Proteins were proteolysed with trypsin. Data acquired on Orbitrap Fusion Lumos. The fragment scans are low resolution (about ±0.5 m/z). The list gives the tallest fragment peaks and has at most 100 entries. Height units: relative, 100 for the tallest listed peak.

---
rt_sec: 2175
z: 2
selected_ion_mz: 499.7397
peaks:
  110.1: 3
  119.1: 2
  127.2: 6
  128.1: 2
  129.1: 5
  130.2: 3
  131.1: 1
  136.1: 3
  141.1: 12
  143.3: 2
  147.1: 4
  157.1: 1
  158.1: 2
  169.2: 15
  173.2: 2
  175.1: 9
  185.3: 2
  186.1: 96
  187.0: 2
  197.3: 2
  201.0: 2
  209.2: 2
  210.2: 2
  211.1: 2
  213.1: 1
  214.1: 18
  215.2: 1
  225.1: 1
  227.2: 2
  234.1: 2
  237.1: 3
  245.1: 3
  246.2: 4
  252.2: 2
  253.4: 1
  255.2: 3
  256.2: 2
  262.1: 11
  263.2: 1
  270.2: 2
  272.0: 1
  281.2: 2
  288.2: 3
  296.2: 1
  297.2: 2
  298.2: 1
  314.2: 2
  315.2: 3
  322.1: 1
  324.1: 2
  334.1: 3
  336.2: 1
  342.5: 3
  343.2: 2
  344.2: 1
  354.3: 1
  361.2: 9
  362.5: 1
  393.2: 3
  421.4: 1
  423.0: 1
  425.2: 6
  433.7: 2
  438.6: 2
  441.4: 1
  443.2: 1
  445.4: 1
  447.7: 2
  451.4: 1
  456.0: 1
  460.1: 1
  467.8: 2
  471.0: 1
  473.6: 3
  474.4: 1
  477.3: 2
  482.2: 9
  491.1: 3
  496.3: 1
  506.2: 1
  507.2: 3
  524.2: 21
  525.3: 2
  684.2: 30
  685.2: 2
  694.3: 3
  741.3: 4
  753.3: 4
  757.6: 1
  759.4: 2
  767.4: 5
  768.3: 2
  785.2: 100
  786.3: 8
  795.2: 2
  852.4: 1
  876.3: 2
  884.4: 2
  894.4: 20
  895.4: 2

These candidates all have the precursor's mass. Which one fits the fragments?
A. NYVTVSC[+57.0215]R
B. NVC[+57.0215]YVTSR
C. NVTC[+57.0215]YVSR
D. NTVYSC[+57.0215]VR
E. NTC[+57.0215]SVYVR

C fits best. A count of matched b and y ions gives 3 for A, 6 for B, 11 for C, 5 for D and 2 for E.

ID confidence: 99%
Ion assignments:
* 136.1 = Imm-Y
* 158.1 = y1-NH3
* 175.1 = y1
* 186.1 = a2
* 214.1 = b2
* 245.1 = y2-NH3
* 262.1 = y2
* 297.2 = b3-H2O
* 315.2 = b3
* 361.2 = y3
* 393.2 = y6 2+
* 507.2 = y4-NH3
* 524.2 = y4
* 525.3 = y4 isotope
* 684.2 = y5
* 685.2 = y5 isotope
* 767.4 = y6-H2O
* 785.2 = y6
* 786.3 = y6 isotope